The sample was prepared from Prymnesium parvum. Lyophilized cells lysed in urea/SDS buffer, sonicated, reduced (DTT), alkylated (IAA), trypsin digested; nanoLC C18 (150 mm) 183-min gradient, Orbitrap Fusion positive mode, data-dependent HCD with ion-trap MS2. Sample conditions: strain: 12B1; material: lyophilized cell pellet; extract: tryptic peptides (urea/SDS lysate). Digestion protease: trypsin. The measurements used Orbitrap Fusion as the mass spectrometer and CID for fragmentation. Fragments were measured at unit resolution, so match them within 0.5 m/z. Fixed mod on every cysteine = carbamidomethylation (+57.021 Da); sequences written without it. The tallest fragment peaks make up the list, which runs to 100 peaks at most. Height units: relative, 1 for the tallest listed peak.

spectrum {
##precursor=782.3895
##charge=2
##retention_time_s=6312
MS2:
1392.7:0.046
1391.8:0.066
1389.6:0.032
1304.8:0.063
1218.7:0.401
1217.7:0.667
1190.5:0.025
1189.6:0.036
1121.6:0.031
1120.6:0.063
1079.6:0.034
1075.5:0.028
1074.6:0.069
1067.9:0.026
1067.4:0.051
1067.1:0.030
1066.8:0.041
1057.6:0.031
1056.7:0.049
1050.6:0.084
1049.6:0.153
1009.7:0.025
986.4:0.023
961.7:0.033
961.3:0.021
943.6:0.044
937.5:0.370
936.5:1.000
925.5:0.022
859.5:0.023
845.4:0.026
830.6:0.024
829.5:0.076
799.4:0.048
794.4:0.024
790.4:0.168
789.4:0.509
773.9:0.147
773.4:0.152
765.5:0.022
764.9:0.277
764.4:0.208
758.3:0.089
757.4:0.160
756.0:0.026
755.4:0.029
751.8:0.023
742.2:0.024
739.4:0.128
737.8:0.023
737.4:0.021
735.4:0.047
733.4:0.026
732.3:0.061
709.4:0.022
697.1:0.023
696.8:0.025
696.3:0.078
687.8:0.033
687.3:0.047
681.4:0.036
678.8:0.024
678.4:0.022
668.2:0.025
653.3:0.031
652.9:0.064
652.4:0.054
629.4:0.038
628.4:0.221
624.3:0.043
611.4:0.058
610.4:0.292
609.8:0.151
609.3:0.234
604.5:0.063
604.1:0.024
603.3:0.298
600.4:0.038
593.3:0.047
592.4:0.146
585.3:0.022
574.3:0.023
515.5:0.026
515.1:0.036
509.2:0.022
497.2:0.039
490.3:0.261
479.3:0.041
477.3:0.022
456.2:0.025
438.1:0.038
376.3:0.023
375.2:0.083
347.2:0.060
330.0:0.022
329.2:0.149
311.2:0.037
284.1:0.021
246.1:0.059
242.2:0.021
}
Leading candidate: ATSSPAIFWLDEAR
Est. probability: 0.99
Modified residues: none; Elemental formula: C71H106N18O22; Calculated monoisotopic mass: 1562.7729 Da; Explained intensity: 68%; Protein match: Isocitrate dehydrogenase (NADP(+)) (AB1Y20_004663, A0AB34IZW7); Neutral mass: 1562.764 Da
Peak identities:
- 242.2: b3-H2O
- 246.1: y2
- 329.2: b4-H2O
- 347.2: b4
- 375.2: y3
- 376.3: y3 isotope
- 490.3: y4
- 515.5: b6
- 603.3: y5
- 609.3: y10^2+
- 610.4: b7-H2O
- 611.4: b7-H2O isotope
- 628.4: b7
- 629.4: b7 isotope
- 757.4: b8-H2O
- 758.3: b8-H2O isotope
- 773.4: p-H2O^2+
- 789.4: y6
- 790.4: y6 isotope
- 936.5: y7
- 937.5: y7 isotope
- 943.6: b9-H2O
- 961.7: b9
- 1049.6: y8
- 1050.6: y8 isotope
- 1056.7: b10-H2O
- 1057.6: b10-H2O isotope
- 1074.6: b10
- 1075.5: b10 isotope
- 1120.6: y9
- 1121.6: y9 isotope
- 1189.6: b11
- 1190.5: b11 isotope
- 1217.7: y10
- 1218.7: y10 isotope
- 1304.8: y11
- 1391.8: y12
- 1392.7: y12 isotope